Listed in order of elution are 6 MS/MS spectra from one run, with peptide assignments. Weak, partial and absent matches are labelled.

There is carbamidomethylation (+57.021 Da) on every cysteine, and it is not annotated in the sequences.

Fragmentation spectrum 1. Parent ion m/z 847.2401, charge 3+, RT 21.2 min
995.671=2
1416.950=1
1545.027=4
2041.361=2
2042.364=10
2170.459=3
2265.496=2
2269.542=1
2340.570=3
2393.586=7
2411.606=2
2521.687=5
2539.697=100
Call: AKAVKPKAAKPKVVKPKKAAPKKK
Chance of being right: 90%
Intensity explained: 93% | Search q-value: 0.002 | Source protein: Histone H1.2 (H1-2, P16403)
Identified fragments:
- y9, 995.67
- b14, 1416.95
- b15, 1545.03
- y19, 2042.36
- y20, 2170.46
- b22, 2265.50
- y21, 2269.54
- y22, 2340.57
- b23, 2393.59
- p, 2539.70

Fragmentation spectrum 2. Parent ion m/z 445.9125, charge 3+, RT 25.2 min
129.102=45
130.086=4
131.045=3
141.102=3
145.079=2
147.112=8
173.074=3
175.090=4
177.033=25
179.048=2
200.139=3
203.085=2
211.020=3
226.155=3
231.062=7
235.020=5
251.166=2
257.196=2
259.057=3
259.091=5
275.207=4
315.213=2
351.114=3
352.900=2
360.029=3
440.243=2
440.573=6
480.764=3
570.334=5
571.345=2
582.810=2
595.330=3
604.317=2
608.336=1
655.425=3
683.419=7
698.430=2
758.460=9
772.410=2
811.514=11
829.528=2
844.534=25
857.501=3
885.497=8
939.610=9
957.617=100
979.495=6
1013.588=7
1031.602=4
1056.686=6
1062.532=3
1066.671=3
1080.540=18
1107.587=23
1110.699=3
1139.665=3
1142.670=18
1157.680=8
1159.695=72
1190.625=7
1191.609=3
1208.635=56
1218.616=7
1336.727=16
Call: none found

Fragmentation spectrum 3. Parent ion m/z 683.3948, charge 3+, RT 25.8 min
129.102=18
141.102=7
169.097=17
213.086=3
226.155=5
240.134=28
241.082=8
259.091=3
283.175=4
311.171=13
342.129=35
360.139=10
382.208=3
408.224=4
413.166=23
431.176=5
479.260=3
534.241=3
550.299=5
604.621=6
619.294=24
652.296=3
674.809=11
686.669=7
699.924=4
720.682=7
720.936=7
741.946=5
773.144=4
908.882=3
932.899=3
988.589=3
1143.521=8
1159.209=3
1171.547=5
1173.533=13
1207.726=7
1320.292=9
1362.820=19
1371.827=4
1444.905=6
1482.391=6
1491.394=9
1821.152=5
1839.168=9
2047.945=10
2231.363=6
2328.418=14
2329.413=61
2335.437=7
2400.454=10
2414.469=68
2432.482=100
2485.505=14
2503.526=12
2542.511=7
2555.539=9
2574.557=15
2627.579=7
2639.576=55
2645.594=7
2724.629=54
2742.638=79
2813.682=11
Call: no confident match

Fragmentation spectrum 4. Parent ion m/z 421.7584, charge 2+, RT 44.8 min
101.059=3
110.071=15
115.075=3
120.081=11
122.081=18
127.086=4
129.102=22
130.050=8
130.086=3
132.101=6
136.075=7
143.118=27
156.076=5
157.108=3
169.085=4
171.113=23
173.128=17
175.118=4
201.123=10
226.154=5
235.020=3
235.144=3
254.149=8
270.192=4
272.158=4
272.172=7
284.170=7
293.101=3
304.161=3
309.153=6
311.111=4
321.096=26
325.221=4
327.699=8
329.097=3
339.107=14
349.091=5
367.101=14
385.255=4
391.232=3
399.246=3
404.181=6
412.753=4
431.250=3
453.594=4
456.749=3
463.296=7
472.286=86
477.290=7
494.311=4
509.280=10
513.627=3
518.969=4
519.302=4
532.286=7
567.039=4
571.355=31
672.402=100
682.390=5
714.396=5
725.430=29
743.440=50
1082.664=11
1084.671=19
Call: VATVSLPR
Chance of being right: 98%
Intensity explained: 52% | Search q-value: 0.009 | Source protein: Trypsin (P00761)
Identified fragments:
- a2, 143.12
- y1-H2O, 157.11
- b2, 171.11
- int(TV-CO), 173.13
- y1, 175.12
- int(TV), 201.12
- b3-H2O, 254.15
- b3, 272.16
- y2, 272.17
- y6-H2O^2, 327.70
- y3, 385.26
- p-H2O^2, 412.75
- y4, 472.29
- y6, 672.40
- y7-H2O, 725.43
- y7, 743.44

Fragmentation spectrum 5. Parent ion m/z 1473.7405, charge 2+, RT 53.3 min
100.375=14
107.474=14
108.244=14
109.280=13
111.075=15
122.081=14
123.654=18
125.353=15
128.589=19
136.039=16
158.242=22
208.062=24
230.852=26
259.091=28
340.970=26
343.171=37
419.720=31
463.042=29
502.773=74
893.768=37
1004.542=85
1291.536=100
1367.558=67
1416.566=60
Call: unknown

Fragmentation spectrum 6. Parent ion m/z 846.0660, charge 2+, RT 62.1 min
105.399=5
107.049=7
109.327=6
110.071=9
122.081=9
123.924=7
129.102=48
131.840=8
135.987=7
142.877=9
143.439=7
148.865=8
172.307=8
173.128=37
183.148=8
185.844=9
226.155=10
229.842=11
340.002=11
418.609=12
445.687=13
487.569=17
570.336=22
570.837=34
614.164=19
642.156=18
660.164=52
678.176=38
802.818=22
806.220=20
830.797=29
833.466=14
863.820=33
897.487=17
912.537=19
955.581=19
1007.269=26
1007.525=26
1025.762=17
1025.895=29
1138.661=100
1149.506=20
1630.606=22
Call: no confident match

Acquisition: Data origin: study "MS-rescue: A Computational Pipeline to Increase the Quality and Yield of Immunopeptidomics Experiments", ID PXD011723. Sample: Homo sapiens. Sample conditions: strain: Jurkat; material: cells; health: T-cell acute lymphoblastic leukemia; treatment: lysis with sodium deoxycholate; dose: 0.25% (w/v); extract: HLA class I immunoprecipitation (W6/32); fraction: pooled odd fractions. Prep note: protease digestion skipped. The measurements were made on Orbitrap Fusion Lumos.